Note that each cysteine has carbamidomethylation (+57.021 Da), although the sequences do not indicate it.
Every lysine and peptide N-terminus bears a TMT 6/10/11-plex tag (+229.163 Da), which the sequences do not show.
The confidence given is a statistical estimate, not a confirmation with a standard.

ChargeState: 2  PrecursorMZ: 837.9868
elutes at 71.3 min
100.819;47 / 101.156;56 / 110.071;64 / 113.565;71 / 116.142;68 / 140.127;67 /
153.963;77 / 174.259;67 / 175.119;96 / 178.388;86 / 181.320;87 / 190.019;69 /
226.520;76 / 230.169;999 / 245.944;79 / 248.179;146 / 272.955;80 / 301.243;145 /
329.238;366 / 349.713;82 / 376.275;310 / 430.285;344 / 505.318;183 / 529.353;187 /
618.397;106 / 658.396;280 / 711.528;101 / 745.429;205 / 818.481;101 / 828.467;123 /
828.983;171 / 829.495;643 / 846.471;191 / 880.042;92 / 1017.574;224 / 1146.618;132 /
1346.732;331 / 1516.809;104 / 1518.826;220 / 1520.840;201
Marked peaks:
y1: 376.28
y2: 505.32
y3: 618.40
y5: 829.50
y7: 1017.57
y8: 1146.62
y10: 1346.73
b1: 329.24
b2: 430.29
b3: 529.35
b4: 658.40
b5: 745.43
b6: 846.47
b6-H2O: 828.47
a1: 301.24
a6: 818.48
parent-H2O(2+): 828.98
whole tag: 230.17
Best hit: VTVESTPNLEK
Match confidence: 0.99
Close rivals: none found
Modified residues: only the fixed ones
Monoisotopic mass: 1673.9605 Da
Precursor error: -0.9 ppm
Matched intensity: 71%
Bond coverage: 9 of 10
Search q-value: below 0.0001
Source protein: Microtubule associated protein 7 (MAP7, A0ABI7WUP8)
Protein positions: 684-694
Organism: Felis catus
Precursor neutral mass: 1673.959 Da
Order not shown by the fragments: P7-N8

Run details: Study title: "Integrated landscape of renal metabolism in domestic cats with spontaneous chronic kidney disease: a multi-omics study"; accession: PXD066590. Sample source (organism): Felis catus. Sample details: material: kidney cortex. The digesting enzyme was trypsin. Run on Orbitrap Fusion Lumos.